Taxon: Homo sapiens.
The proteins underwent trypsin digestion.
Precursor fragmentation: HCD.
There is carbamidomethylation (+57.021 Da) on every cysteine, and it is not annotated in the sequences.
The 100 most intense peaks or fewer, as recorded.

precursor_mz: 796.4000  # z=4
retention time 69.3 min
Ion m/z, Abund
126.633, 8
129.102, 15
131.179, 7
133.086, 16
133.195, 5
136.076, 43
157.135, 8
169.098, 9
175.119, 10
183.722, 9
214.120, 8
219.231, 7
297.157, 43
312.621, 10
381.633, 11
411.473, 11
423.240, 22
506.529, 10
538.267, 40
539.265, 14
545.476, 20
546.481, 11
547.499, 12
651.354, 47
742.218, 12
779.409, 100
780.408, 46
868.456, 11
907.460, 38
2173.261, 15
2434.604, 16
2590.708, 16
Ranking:
- EDKLWLKPYVDLQ(+0.98)AYEDPAQGALDFTR 0.35
- EDKLWLKPYVDLQAYEDPAQGALDFTR picked at isotope +1 0.20
- another sequence or form 0.45
Deamidation and a 13C precursor both add about 1 Da.
Peak identities for the first candidate:
175.119 y1
423.240 y3
538.267 y4
651.354 y5
779.409 y7
907.460 y8
169.098 internal PA
297.157 internal PAQ
136.076 Imm-Y
539.265 y4 M+1
780.408 y7 M+1